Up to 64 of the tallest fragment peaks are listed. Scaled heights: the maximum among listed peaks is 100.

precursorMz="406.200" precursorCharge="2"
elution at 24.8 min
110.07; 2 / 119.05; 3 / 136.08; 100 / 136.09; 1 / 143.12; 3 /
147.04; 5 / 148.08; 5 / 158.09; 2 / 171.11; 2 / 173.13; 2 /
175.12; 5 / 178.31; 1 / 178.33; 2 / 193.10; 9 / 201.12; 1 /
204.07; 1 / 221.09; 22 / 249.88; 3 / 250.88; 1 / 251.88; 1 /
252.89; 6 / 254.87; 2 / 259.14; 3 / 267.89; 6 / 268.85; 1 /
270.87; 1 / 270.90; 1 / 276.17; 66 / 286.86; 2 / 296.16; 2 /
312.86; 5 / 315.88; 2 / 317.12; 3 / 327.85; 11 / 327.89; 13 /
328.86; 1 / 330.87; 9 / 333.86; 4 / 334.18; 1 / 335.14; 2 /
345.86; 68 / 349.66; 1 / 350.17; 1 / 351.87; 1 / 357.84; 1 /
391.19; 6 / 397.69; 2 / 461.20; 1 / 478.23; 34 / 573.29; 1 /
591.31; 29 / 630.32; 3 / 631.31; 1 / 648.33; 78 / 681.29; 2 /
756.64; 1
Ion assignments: y1 +R = 175.12 | y2 +T = 276.17 | y3 +D = 391.19 | y4 +S = 478.23 | y5 +L = 591.31 | y5(2+) = 296.16 | y6 +G = 648.33 | b2 +YG = 221.09 | b3 +L = 334.18 | y1-NH3 = 158.09 | y2-NH3 = 259.14 | y4-NH3 = 461.20 | y5-H2O = 573.29 | y6-H2O = 630.32 | y6-NH3 = 631.31 | a2 = 193.10 | precursor-NH3(2+) = 397.69 | internal-GL-CO = 143.12 | internal-GL = 171.11 | internal-LS-CO = 173.13 | internal-LS = 201.12 | imm(Y) = 136.08
Hits:
* YGLSDTR (confidence 0.99)
Elemental formula: C34H54N10O13
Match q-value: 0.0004

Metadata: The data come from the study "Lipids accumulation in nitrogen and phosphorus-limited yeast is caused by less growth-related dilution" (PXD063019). The study covers Yarrowia lipolytica and Rhodotorula toruloides. Experimental condition: strain: IFO0880; material: cells; method: label-free data-dependent acquisition, Orbitrap Fusion Lumos. Proteolysis: trypsin. Precursor fragmentation: HCD.